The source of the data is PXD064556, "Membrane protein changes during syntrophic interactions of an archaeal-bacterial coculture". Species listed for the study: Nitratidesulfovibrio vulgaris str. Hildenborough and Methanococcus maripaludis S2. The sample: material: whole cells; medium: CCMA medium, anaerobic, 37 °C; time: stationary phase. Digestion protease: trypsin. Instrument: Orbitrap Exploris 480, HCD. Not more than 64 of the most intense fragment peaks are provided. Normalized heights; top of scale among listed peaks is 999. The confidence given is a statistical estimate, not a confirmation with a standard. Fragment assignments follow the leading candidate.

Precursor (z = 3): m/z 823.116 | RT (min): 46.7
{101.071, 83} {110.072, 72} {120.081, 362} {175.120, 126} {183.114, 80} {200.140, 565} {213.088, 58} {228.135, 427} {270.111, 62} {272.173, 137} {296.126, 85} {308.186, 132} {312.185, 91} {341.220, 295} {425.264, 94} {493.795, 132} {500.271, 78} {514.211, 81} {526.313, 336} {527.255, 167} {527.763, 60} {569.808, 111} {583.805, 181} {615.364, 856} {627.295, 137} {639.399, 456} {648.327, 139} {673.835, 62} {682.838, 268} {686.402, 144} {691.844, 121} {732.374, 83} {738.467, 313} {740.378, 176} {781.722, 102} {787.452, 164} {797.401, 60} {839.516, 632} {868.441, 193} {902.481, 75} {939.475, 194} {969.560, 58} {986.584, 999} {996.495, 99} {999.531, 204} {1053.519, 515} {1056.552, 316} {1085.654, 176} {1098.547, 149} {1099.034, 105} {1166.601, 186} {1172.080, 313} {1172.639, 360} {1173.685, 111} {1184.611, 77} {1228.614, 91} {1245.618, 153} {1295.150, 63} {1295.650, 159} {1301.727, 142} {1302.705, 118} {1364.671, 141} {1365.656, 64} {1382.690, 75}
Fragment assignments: y1 = 175.120, y3 = 425.264, y4 = 526.313, y5 = 639.399, y6 = 738.467, y7 = 839.516, y8 = 986.584, y8^2 = 493.795, y9 = 1085.654, y11 = 1301.727, b5 = 514.211, b6 = 627.295, b7 = 740.378, b8 = 797.401, b9 = 868.441, b10 = 939.475, b11 = 996.495, b12 = 1053.519, b13 = 1166.601, b13^2 = 583.805, b14 = 1295.650, b14^2 = 648.327, b15 = 1382.690, b15^2 = 691.844, y8-17 = 969.560, b15-18 = 1364.671, b15-18^2 = 682.838, b16-18^2 = 732.374, immonium H = 110.072, immonium F = 120.081
Interpretation: SMTGHLLGAAGGLESVFTVLTLHR [99%]
Mods: none | Explained intensity: 53% | Bond coverage: 18 of 23 | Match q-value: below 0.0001 | From protein: 3-oxoacyl-[acyl-carrier-protein] synthase 2 (fabF, Q72CS9) | Protein positions: 338-361 | Protein's organism: Nitratidesulfovibrio vulgaris
Probably mixed in: NLIFGANYLQSHILHFYHLSAQDFVQGPDTAPFVPR, charge 5, m/z 823.43; its peaks: b2 = 228.135, y2 = 272.173, b3 = 341.220, y5 = 615.364, y6 = 686.402, y7 = 787.452, y8 = 902.481, y9 = 999.531, y10 = 1056.552, y11 = 1184.611